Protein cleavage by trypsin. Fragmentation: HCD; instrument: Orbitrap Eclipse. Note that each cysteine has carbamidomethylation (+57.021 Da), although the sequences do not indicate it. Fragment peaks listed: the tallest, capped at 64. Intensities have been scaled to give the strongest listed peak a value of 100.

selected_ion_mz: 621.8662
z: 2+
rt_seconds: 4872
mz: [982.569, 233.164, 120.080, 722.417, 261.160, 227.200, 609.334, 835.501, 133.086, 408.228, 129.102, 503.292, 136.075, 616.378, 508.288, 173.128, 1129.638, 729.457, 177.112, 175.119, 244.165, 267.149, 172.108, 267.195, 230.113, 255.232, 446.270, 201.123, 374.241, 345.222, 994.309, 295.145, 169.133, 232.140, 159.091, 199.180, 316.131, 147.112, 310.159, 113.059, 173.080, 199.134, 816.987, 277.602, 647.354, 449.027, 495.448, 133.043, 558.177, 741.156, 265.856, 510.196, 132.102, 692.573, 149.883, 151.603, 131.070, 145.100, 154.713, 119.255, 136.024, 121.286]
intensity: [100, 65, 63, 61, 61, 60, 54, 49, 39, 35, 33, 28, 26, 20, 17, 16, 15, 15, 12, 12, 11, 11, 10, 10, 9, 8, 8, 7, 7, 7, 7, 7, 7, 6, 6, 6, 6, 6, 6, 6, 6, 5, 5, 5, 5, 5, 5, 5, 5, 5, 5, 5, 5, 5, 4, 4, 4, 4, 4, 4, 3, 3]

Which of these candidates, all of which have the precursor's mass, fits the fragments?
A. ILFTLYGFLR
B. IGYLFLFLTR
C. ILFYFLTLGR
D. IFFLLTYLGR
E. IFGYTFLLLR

Final answer: D, IFFLLTYLGR.

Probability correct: 0.99
Ions assigned:
| m/z | ion |
|---|---|
| 175.12 | y1 |
| 232.14 | y2 |
| 345.22 | y3 |
| 508.29 | y4 |
| 609.33 | y5 |
| 722.42 | y6 |
| 835.50 | y7 |
| 982.57 | y8 |
| 1129.64 | y9 |
| 261.16 | b2 |
| 408.23 | b3 |
| 233.16 | a2 |
| 267.15 | int(FF-CO) |
| 295.15 | int(FF) |
| 374.24 | int(FLL) |
| 120.08 | immonium F |
| 136.08 | immonium Y |